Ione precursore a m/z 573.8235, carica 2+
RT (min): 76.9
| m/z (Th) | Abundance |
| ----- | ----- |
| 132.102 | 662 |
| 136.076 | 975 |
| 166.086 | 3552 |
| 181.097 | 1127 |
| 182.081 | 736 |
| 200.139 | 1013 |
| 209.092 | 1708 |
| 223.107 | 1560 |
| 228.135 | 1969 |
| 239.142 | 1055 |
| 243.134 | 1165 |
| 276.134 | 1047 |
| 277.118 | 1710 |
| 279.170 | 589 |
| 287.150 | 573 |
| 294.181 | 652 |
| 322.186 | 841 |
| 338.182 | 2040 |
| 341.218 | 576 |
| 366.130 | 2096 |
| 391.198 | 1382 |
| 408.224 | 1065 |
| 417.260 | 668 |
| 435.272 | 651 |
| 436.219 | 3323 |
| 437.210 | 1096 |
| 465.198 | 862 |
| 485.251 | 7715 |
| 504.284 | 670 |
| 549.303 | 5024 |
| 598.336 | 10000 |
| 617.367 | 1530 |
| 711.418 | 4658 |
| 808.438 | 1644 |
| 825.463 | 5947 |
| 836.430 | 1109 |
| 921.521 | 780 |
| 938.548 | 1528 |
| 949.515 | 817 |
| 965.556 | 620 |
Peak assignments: 182.081 is y1 +Y, 338.182 is y2 +R, 485.251 is y3 +F, 598.336 is y4 +I, 711.418 is y5 +L, 825.463 is y6 +N, 938.548 is y7 +I, 209.092 is b2 +[Gln->pyro-Glu]-QP, 436.219 is b4 +IN, 549.303 is b5 +L, 965.556 is b8 +IFR, 808.438 is y6-NH3, 921.521 is y7-NH3, 181.097 is a2, 294.181 is a3, 408.224 is a4, 200.139 is internal-IN-CO, 228.135 is internal-IN, 341.218 is internal-INL, 417.260 is internal-IFR, 136.076 is imm. Y
Shortlist: {"[Gln->pyro-Glu]-QPINLIFRY": "99%"}
Mods: cyclisation to pyroglutamate on the N-terminus | Calculated mass: 1145.6233 Da | Matched intensity: 70% | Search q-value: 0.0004 | Organism: Homo sapiens | Measured neutral mass: 1145.632 Da | Order not fixed by the main ion series: Q1-P2

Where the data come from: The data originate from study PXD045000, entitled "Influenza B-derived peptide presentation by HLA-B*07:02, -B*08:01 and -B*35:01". The biological material was derived from Homo sapiens. Sample conditions: strain: C1R.B*35:01; material: B-lymphoblastoid cells; genotype: transfected with HLA-B*35:01; treatment: uninfected; extract: HLA class I peptides immunopurified with W6/32 antibody; fraction: pool 5. Sample preparation did not include digestion with a protease. Tandem mass spectra were obtained on Q Exactive.